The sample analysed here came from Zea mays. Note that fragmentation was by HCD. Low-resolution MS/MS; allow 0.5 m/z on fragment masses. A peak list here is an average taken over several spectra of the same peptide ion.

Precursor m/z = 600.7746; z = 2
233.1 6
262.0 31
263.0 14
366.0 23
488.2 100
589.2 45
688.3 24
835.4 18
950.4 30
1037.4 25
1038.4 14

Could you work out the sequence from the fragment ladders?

Taking the precursor at m/z 600.7746 with its charge of 2+, we get a neutral mass of 1199.535 Da.

From a start of water plus a proton (19.018), the y ions read from the C-terminal end:
y2 262.0: +243.0 = a gap (could be D + K/Q, or E + N, or G + W, or R + S, in either order)
y4 488.2: +226.2 = a gap (could be E + P, or L/I + L/I, in either order)
y5 589.2: +101.0 = T
y6 688.3: +99.1 = V
y7 835.4: +147.1 = F
y8 950.4: +115.0 = D
y9 1037.4: +87.0 = S
Step from the last y ion to MH+: 163.1 = Y

Combined: YSDFVT{226.2}{243.0}. These steps give only the mass of each gap.

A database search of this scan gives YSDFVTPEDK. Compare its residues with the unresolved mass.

PE weighs 226.095, for the gap of 226.2.
DK weighs 243.122, for the gap of 243.0.
Calculated mass 1199.535 Da; observed 1199.535 Da.

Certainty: 0.99
Annotated peaks:
ion	m/z
y(2)+	262.0
y(4)+	488.2
y(5)+	589.2
y(6)+	688.3
y(7)+	835.4
y(8)+	950.4
y(9)+	1037.4
b(3)+	366.0
b(2)-H2O+	233.1
y(9)+ isotope	1038.4